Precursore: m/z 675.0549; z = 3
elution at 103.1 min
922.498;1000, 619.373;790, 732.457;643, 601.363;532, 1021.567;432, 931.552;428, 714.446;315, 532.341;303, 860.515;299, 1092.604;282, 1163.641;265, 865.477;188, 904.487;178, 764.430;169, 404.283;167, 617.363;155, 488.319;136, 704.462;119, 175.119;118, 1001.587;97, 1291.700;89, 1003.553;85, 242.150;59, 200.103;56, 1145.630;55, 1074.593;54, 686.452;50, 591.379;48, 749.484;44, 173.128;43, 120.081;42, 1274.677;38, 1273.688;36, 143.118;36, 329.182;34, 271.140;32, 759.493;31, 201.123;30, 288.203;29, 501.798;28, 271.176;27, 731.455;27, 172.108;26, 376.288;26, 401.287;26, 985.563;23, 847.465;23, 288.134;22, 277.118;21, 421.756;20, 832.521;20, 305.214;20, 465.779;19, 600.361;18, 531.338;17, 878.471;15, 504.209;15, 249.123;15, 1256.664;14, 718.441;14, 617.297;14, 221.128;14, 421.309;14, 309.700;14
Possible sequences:
1. (+304.21)-VQSLQAAVGTFESILR	0.99
PTMs: a TMTpro tag on the N-terminus; Chemical formula: C84[13C]7H152N22[15N]2O27; Monoisotopic mass: 2022.1434 Da; Mass error: -0.3 ppm; Explained intensity: 94%; Bonds covered: 15 of 15; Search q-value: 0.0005; Protein match: Cytoskeleton-associated protein 4 (Ckap4, D3ZH41); Species: Rattus norvegicus; Observed mass: 2022.143 Da
Labelled peaks: y1 = 175.12 | y2 = 288.20 | y3 = 401.29 | y4 = 488.32 | y5 = 617.36 | y6 = 764.43 | y7 = 865.48 | y8 = 922.50 | y9 = 1021.57 | y10 = 1092.60 | y11 = 1163.64 | y12 = 1291.70 | b1 = 404.28 | b2 = 532.34 | b3 = 619.37 | b4 = 732.46 | b5 = 860.52 | b6 = 931.55 | y2-NH3 = 271.18 | y7-H2O = 847.47 | y8-H2O = 904.49 | y9-H2O = 1003.55 | y10-H2O = 1074.59 | y11-H2O = 1145.63 | y12-H2O = 1273.69 | y12-NH3 = 1274.68 | b3-H2O = 601.36 | b4-H2O = 714.45 | b7-NH3 = 985.56 | a1 = 376.29 | a3 = 591.38 | a4 = 704.46 | a5 = 832.52 | int. QA-CO = 172.11 | int. SL-CO = 173.13 | int. QA = 200.10 | int. SL = 201.12 | int. TF-CO = 221.13 | int. LQ = 242.15 | int. TF = 249.12 | int. QAA = 271.14 | int. FE = 277.12 | int. QSL = 329.18 | F immonium = 120.08 | intact tag = 305.21

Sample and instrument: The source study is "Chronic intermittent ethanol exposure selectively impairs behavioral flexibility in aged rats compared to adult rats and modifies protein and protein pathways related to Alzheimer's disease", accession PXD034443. Sample: Rattus norvegicus. The sample: material: hippocampus; time: aged (70 weeks old at start); tmt mix: ethanol gavage and water gavage rats; fraction: 5. Digestion of the proteins employed trypsin. The peptides were measured on Q Exactive HF.